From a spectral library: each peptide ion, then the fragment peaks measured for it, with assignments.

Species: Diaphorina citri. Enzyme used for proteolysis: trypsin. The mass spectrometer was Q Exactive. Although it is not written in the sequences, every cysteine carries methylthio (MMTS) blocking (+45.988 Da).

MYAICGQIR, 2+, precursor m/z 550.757
[86.097, 100] = imm(L/I)
[217.137, 86]
[120.081, 61]
[104.053, 50] = imm(M)
[84.045, 31] = imm(Q-NH3)
[129.102, 30]
[84.081, 28]
[172.115, 27]
[249.122, 27]
[110.071, 26]
[267.115, 25] = a2
[806.388, 19] = y7
[101.071, 18] = imm(Q)
[295.111, 17] = b2
[319.160, 16]
[204.133, 16]
[466.226, 15]
[136.076, 15] = imm(Y)
[175.119, 14] = y1
[728.318, 14]
[242.150, 12]
[245.131, 12]
[130.086, 12]
[870.909, 12]
[622.292, 11] = y5
[719.879, 11]
[147.112, 11]
[735.361, 11] = y6
[366.149, 10] = b3
[396.852, 10]
[667.782, 9]
[343.636, 9]
[244.093, 9]
[453.873, 9]
[437.549, 9]
[315.258, 8]
[114.993, 7]
[104.059, 7]
[100.117, 7]
Confidence: 0.99

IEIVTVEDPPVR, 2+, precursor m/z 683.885
[468.293, 100] = y4
[243.134, 52] = b2
[215.139, 31] = a2
[912.479, 30] = y8
[356.218, 18] = b3
[1011.544, 13] = y9
[175.119, 10] = y1
[185.165, 10]
[129.102, 9]
[712.362, 9] = y6
[1124.624, 8] = y10
[468.228, 7]
[296.196, 7]
[120.081, 7]
[110.072, 7]
[201.122, 5] = internal-VT
[1125.645, 5]
[524.310, 5]
[143.118, 5]
[131.081, 5]
[171.114, 4]
[291.893, 4]
[159.092, 4]
[538.326, 4] = b5-H2O
[113.335, 4]
[356.749, 4]
[173.128, 4] = internal-VT-CO
[192.279, 3]
[264.655, 3]
[96.066, 3]
[198.368, 3]
[143.665, 3]
Confidence: 0.99

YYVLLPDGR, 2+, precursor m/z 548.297
[136.076, 100] = imm(Y)
[299.139, 64] = a2
[232.141, 47] = y2
[327.134, 35] = b2
[670.387, 29] = y6
[444.220, 24] = y4
[769.457, 19] = y7
[86.097, 14] = imm(L/I)
[557.305, 14] = y5
[426.205, 11] = b3
[427.198, 6] = y4-NH3
[213.159, 5] = internal-VL
[885.675, 5]
[235.144, 5]
[390.657, 4]
[650.011, 4]
[132.731, 4]
[931.182, 4]
[129.103, 4]
[596.112, 4]
[358.389, 4]
[101.943, 4]
[204.156, 4]
[125.898, 4]
[118.836, 3]
[111.634, 3]
[85.497, 3]
Confidence: 0.99

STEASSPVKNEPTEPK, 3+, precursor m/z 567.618
[244.165, 100] = y2
[129.102, 68] = y1-H2O
[161.092, 37] = a2
[171.077, 35] = b2-H2O
[143.082, 32]
[189.087, 30] = b2
[571.311, 27] = y5
[147.113, 16] = y1
[300.119, 16] = b3-H2O
[226.155, 15] = y2-H2O
[570.311, 15] = y10^2 iso1
[692.864, 13] = y13^2 iso1
[942.479, 13] = y8
[756.882, 13] = y14^2
[814.398, 13] = y7
[692.364, 11] = y13^2
[569.812, 11] = y10^2
[1138.613, 10] = y10
[169.134, 10]
[130.086, 9] = y1-NH3
[231.097, 9] = internal-TE
[815.391, 9]
[203.103, 9] = internal-TE-CO
[155.081, 8]
[895.468, 8]
[175.119, 8]
[318.131, 8] = b3
[896.451, 8]
[213.087, 7] = internal-TE-H2O
[129.093, 7]
[1269.606, 7]
[1403.270, 7]
[471.749, 7] = y8^2
[787.382, 7]
[613.323, 7] = y11^2
[655.341, 6]
[795.392, 6]
[355.197, 6] = y3-H2O
[1665.528, 6]
[144.065, 6]
[301.127, 6]
[683.857, 6] = y13-NH3^2
[296.170, 5]
[657.336, 5]
[723.411, 5]
[559.727, 5]
[325.224, 5] = internal-PVK
[623.281, 5]
[126.055, 5]
[460.273, 5]
[136.075, 5]
[129.065, 5]
[138.055, 5]
[270.111, 5]
[201.088, 5] = internal-EA
[143.091, 4]
[185.092, 4] = internal-SP
[186.077, 4]
[212.141, 4]
[324.116, 4]
[356.608, 4]
[166.060, 4]
[204.088, 4]
[168.066, 3]
Confidence: 0.99

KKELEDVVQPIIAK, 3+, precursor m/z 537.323
[831.453, 100]
[129.102, 89] = b2^2
[136.076, 88]
[541.369, 85] = y5
[243.133, 67]
[215.139, 62]
[732.385, 52]
[652.406, 50] = y6-NH3
[842.464, 47] = b7
[175.119, 43]
[218.150, 42] = y2
[147.113, 37] = y1
[286.188, 34]
[213.086, 33]
[331.234, 33] = y3
[130.086, 31] = y1-NH3
[788.413, 31]
[120.081, 29]
[768.503, 28] = y7
[183.149, 28]
[618.341, 28]
[673.381, 27]
[211.143, 26]
[199.181, 24]
[197.128, 23]
[743.385, 23] = b6
[372.202, 23] = b6^2
[941.529, 23] = b8
[395.266, 19] = internal-PIIA
[927.557, 19]
[487.301, 17]
[228.134, 17]
[960.509, 17]
[899.669, 16]
[860.453, 16]
[299.062, 16]
[173.129, 15]
[936.165, 14]
[372.699, 14]
[201.124, 14] = y2-NH3
[159.077, 13]
[326.213, 13]
[136.084, 13]
[258.957, 12]
[187.108, 12]
[243.113, 11]
[257.198, 11] = b2
[246.225, 11]
[199.521, 11]
[187.088, 11]
[185.164, 10]
[227.065, 10]
[129.109, 10]
[164.013, 10]
[123.318, 9]
[147.471, 9]
[112.076, 8]
Confidence: 0.99

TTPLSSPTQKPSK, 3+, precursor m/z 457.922
[130.086, 100] = y1-NH3
[129.102, 85] = y1-H2O
[183.149, 83] = internal-PL-CO
[175.107, 71] = a2
[203.103, 52] = b2
[390.556, 46] = y11^3
[211.144, 37] = internal-PL
[157.097, 37] = y3-H2O^2
[110.072, 31]
[331.198, 30] = y3
[959.514, 30] = y9
[785.457, 25] = y7
[147.113, 23] = y1
[393.227, 21] = y7^2
[480.262, 18] = y9^2
[112.076, 18]
[384.552, 16]
[585.333, 16] = y11^2
[536.801, 15] = y10^2
[102.055, 14]
[436.744, 12] = y8^2
[240.134, 12]
[455.263, 11] = internal-PTQK
[298.176, 11] = internal-PLS
[437.577, 10]
[367.198, 9]
[327.166, 9] = internal-PTQ
[101.071, 8] = imm(Q)
[234.144, 8] = y2
[385.207, 8] = internal-PLSS
[576.325, 7] = y11-H2O^2
[181.098, 7] = internal-TP-H2O
[175.120, 7]
[227.635, 7]
[136.076, 7]
[313.187, 7] = y3-H2O
[688.398, 7] = y6
[431.567, 7]
[872.480, 7] = y8
[525.268, 7]
[570.327, 7] = y5-NH3
[159.077, 6]
[201.124, 6] = internal-LS
[147.077, 6]
[199.107, 6] = internal-TP
[195.088, 6]
[232.139, 5]
[384.223, 5] = y7-H2O^2
[183.113, 5] = internal-LS-H2O
[225.099, 5]
[257.161, 5] = internal-QK
[942.753, 5]
[185.093, 5] = b2-H2O
[587.352, 5] = y5
[208.073, 5]
[1215.710, 5]
[173.128, 5] = internal-LS-CO
[187.145, 4]
[195.112, 4]
[269.155, 4]
[521.277, 4] = b10^2
[462.253, 4]
[460.294, 4]
[158.092, 4]
Confidence: 0.99